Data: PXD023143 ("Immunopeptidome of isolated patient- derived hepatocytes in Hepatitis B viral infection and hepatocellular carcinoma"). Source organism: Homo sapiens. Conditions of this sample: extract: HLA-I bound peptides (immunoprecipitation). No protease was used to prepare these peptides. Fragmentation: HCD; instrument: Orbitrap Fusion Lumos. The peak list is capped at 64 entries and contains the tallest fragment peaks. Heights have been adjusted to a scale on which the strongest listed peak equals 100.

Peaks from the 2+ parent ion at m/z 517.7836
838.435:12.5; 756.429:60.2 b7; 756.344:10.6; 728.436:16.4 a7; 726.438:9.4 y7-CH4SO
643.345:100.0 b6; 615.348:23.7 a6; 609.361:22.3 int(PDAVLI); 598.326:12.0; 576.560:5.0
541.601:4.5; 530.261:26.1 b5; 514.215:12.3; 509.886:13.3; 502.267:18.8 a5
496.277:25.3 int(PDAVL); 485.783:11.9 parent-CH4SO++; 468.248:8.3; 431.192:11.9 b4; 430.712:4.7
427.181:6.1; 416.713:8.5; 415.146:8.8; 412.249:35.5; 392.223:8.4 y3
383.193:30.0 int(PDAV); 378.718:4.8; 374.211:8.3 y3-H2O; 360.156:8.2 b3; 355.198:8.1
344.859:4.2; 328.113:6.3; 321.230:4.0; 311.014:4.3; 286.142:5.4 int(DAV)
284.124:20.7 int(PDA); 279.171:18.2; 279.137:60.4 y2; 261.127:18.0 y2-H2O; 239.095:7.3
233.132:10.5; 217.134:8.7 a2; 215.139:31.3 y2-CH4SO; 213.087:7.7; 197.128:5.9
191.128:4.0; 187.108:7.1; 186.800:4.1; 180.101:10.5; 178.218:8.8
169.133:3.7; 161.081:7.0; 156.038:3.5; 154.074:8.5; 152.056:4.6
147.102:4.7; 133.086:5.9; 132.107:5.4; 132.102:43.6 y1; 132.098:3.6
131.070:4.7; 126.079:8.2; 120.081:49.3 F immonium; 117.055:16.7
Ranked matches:
  FPDAVLIM[Oxidation]L (0.99)
Modified residues: oxidation on M8; Formula: C49H79N9O13S; Theoretical neutral mass: 1033.5518 Da; Share of listed intensity explained: 65%; Backbone bonds with an ion: 6 of 8